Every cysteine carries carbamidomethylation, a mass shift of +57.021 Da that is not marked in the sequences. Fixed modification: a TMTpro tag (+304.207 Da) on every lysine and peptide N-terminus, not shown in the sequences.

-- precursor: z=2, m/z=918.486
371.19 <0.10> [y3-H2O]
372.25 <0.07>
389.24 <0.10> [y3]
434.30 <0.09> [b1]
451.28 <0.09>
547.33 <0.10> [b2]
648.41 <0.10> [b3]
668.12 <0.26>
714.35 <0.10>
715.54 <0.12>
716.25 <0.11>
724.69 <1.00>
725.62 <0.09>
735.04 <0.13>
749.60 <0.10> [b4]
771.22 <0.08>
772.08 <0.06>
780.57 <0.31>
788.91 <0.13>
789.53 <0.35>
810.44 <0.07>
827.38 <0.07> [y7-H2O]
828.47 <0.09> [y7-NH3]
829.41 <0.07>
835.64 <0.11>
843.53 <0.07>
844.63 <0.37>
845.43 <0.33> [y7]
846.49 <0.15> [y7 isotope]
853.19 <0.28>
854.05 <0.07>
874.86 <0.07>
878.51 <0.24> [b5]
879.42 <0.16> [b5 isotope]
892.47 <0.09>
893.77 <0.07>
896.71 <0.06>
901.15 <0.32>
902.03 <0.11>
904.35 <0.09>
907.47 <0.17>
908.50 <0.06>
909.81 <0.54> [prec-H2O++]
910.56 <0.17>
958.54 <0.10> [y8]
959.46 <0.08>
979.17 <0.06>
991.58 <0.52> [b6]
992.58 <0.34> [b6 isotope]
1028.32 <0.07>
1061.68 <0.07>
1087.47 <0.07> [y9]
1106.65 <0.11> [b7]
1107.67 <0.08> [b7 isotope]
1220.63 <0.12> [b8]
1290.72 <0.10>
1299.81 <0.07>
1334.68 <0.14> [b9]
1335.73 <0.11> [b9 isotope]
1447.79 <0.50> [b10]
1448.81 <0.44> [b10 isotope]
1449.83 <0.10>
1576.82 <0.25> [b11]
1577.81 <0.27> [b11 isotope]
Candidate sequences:
#1 ELTTEIDNNIEQI: confident, 99%
Modified residues: only the fixed ones; Formula: C72[13C]7H131N17[15N]2O30; Calculated mass: 1834.9485 Da; Protein match: Keratin, type I cytoskeletal 10 (KRT10, P13645); Species: Homo sapiens; Cleavage: one end was not made by the enzyme; Residues whose order the peaks leave open: Q12-I13

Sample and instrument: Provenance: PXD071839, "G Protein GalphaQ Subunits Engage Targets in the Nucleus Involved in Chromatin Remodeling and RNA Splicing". The sample comes from Homo sapiens. Sample conditions: strain: HEK293A; material: cells; extract: streptavidin pulldown of biotinylated proteins; multiplexed conditions: Galphaq(Q209L)-TurboID, Galphaq(wild type)-TurboID, TurboID-CaaX control. Cleaved with trypsin. Measured on Orbitrap Fusion (CID). Expect fragment mass errors of up to 0.5 m/z.